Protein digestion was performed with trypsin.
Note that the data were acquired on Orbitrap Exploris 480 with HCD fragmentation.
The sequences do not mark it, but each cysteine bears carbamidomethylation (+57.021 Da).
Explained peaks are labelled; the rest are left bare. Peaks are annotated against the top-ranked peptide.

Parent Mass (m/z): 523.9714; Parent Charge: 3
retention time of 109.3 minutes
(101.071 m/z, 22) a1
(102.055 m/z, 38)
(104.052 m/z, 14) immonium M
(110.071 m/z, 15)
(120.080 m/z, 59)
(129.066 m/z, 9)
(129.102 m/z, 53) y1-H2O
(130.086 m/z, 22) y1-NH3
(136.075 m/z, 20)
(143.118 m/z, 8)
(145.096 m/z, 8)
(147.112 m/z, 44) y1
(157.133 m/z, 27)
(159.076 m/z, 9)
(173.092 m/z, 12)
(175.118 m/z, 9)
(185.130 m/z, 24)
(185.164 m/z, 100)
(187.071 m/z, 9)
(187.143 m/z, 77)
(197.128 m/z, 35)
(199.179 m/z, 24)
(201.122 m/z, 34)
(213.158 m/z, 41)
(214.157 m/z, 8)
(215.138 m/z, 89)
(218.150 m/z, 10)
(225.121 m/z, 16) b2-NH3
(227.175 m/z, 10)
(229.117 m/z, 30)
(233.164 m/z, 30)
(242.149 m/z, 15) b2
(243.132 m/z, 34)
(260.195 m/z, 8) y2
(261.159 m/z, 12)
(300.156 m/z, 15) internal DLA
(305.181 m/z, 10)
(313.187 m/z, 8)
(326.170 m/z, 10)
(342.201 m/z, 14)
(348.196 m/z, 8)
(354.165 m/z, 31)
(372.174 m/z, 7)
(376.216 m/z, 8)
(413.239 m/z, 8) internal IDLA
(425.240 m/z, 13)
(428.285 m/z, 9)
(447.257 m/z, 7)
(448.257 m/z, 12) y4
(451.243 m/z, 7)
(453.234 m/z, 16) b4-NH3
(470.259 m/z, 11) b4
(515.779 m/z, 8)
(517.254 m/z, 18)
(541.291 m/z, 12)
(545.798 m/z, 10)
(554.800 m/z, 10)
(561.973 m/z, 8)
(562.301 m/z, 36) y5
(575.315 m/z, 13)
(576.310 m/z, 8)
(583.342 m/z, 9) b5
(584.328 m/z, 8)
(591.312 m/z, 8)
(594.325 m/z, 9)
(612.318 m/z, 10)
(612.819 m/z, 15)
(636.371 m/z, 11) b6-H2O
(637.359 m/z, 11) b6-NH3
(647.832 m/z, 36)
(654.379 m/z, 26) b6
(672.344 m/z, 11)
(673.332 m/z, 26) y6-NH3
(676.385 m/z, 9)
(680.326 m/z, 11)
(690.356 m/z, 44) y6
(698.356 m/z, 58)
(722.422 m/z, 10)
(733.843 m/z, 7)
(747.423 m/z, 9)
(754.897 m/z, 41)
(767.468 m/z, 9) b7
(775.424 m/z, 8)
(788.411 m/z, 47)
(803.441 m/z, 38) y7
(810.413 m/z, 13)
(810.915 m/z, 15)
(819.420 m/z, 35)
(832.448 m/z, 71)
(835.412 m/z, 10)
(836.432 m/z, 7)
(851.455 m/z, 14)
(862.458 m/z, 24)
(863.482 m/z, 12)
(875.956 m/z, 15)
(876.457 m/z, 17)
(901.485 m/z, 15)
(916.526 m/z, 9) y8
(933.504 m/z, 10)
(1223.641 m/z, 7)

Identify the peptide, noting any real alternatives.
QLIDLALLQNGMLK
Estimated probability: 99%
Probably co-isolated: IVELELTADEKEKFAASAK, 4+, precursor 523.78. Ions: 213.158: b2 | 218.150: y2 | 305.181: y3 | 342.201: b3 | 376.216: y4 | 447.257: y5 | 584.328: b5 | 594.325: y6 | 851.455: y8